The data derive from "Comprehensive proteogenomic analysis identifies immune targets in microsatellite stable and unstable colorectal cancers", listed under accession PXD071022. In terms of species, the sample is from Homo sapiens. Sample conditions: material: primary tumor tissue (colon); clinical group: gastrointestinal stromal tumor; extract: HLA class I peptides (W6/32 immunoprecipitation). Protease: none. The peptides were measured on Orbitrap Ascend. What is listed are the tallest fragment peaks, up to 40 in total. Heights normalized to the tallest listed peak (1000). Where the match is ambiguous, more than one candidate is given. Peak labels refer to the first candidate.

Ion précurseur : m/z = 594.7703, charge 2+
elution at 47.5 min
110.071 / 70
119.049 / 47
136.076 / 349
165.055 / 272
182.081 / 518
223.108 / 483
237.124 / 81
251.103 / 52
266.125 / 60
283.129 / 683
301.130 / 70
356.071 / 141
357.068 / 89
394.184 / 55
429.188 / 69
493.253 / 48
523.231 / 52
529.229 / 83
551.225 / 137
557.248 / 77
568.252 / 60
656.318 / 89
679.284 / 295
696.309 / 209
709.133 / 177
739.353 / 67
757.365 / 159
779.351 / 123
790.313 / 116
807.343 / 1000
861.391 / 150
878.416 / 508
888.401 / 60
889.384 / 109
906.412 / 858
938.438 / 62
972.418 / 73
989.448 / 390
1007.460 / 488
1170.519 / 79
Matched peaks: {"y1 +Y": 182.08, "y2 +T": 283.13, "y7": 938.44, "b2 +SY": 251.10, "b4 +YH": 551.23, "b5 +Q": 679.28, "b6 +Q": 807.34, "b7 +V": 906.41, "b8 +T": 1007.46, "y6-H2O": 757.37, "b6-NH3": 790.31, "b7-H2O": 888.40, "b7-NH3": 889.38, "b8-H2O": 989.45, "a2": 223.11, "a4": 523.23, "a6": 779.35, "a7": 878.42, "internal HQ": 266.13, "internal YH": 301.13, "internal HQQ": 394.18, "internal YHQ": 429.19, "internal HQQV": 493.25, "internal YHQQ": 557.25, "immonium H": 110.07, "immonium Y": 136.08}
Best candidate: SYYHQQVTY (prob. 99%)
Mods: none
Molecular formula: C55H73N13O17
Monoisotopic mass: 1187.5247 Da
Intensity explained: 81%
From protein: Forkhead box protein F1 (FOXF1, Q12946)
Protein's organism: Homo sapiens